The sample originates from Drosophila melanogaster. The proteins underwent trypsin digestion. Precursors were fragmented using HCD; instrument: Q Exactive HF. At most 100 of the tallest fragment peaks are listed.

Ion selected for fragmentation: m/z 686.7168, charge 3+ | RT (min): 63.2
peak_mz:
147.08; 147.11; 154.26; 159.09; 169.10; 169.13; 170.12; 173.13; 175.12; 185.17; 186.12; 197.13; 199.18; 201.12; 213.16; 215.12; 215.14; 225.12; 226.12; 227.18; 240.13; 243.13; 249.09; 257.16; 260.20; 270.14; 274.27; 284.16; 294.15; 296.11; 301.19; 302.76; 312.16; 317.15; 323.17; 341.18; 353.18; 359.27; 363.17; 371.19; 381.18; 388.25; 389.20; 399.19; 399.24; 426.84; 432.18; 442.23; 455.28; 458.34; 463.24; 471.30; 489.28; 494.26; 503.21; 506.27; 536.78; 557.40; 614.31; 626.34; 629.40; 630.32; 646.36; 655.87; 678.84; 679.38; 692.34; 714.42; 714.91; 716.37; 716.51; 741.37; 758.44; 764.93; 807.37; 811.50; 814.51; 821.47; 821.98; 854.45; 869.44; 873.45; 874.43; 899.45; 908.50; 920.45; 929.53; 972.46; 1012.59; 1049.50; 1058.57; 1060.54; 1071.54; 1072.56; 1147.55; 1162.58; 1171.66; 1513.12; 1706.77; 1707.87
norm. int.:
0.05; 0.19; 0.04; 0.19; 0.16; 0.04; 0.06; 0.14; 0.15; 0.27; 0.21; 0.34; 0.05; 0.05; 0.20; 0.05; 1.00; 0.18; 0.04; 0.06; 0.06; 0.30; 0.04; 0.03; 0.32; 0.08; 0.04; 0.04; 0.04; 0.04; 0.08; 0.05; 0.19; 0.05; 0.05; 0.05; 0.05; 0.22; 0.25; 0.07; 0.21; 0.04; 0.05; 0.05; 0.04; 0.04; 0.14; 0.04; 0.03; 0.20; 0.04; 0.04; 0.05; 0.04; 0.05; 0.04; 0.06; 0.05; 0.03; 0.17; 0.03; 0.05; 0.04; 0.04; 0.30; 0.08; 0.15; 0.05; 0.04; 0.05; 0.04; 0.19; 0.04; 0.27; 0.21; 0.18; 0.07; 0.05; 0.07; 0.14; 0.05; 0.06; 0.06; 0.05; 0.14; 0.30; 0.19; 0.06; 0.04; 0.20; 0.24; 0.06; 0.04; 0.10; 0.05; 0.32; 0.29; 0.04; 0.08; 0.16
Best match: ELSSITAK[Carbamidomethyl]LEDEQVVVLK, probability 70%
Fragment assignments:
y1	147.11
a2	215.14
b2-H2O	225.12
b2	243.13
y2	260.20
b3-H2O	312.16
y3	359.27
internal SSIT	389.20
b4-H2O	399.19
y7-NH3++	399.24
y4	458.34
y5	557.40
b11-NH3++	614.31
b12-NH3++	678.84
y13++	764.93
y7	814.51
y14++	821.47
y14++ isotope	821.98
y16++	908.50
y8	929.53
y9	1058.57
y10	1171.66